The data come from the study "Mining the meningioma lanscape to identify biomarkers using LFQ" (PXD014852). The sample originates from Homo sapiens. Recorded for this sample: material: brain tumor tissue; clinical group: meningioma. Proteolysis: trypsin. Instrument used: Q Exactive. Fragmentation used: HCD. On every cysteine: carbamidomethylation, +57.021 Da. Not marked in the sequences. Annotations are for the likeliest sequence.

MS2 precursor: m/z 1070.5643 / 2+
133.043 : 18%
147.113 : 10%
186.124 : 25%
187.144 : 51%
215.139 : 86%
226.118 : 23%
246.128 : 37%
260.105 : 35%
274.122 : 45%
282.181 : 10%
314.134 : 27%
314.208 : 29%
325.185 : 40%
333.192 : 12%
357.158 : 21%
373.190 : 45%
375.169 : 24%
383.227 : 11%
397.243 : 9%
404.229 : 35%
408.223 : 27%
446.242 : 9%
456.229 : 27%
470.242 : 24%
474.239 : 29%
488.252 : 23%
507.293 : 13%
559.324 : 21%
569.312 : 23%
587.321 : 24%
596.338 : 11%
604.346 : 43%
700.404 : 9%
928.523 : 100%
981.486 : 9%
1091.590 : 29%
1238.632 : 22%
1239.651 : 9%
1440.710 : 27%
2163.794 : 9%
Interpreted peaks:
928.523  y9
215.139  b2
187.144  a2
373.190  internal-LVC
274.122  internal-CL
604.346  y5
325.185  internal-PGAV
246.128  internal-CL-CO
260.105  internal-VC
404.229  y3
1091.590  y10
474.239  b4
314.208  b3
456.229  b4-H2O
1440.710  y13
587.321  b5
569.312  b5-H2O
226.118  internal-PGA
559.324  a5
133.043  immonium C(cam)
333.192  y2
147.113  y1
700.404  b6
446.242  a4
Shortlist:
  TLVCLISDFYPGAVTVAWK	high, 99%
Modified residues: only the fixed ones; Molecular formula: C101H154N22O27S; Monoisotopic mass: 2139.1074 Da; Explained intensity: 75%; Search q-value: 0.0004; Precursor neutral mass: 2139.114 Da